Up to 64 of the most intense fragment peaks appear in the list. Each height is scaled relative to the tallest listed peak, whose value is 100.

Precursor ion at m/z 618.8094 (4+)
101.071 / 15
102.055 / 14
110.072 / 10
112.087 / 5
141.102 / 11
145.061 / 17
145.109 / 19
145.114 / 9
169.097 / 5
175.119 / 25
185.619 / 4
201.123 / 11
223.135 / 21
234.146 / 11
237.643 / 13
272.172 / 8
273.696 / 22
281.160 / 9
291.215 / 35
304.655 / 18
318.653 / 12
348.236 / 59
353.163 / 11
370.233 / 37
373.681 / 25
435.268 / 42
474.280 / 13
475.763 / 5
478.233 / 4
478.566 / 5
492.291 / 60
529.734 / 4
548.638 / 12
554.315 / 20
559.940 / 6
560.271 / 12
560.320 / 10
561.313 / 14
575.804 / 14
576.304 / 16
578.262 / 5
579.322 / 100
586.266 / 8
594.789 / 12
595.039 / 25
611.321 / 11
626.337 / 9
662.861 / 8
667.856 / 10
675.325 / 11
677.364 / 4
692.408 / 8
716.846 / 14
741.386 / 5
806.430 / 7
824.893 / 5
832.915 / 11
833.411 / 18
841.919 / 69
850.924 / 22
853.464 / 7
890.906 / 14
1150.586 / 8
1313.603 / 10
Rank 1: [+144.1021]-RS[+79.9663]PASIDRQNTQSDISGSGK[+144.1021] (0.99)
PTMs: an iTRAQ 4-plex tag on the N-terminus, phosphorylation on S2 and an iTRAQ 4-plex tag on K20
Elemental formula: C91[13C]6H167N32[15N]2O39P
Error: +3.1 ppm
Matched intensity: 60%
Backbone bonds with an ion: 8 of 19
Source protein: Signal-induced proliferation-associated 1-like protein 1 (Sipa1l1, Q8C0T5)
Measured neutral mass: 2471.208 Da
Identified fragments: y1 (291.215); y2 (348.236); y3 (435.268); y4 (492.291); y5 (579.322); y6 (692.408); b4(2+) (318.653); b10(2+) (675.325); b14(2+) (890.906); y4-H2O (474.280); y4-H2O(2+) (237.643); y5-H2O (561.313); y5-H2O(2+) (281.160); b2-H3PO4 (370.233); b2-H3PO4(2+) (185.619); b3-H3PO4(2+) (234.146); b5-H2O(2+) (353.163); b7-H3PO4 (853.464); b10-H3PO4(2+) (626.337); b11-H2O(2+) (716.846); b14-H3PO4(2+) (841.919); int(PA-CO) (141.102); int(SG) (145.061); int(PA) (169.097); int(SI) (201.123); immonium Q (101.071); immonium R-NH3 (112.087); intact tag (145.109)

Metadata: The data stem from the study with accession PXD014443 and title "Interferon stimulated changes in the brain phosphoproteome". Derived from Mus musculus. Recorded for this sample: material: primary astrocytes; extract: singly phosphorylated peptides; fraction: 2. Digestion of the proteins employed trypsin. Acquisition instrument: Q Exactive.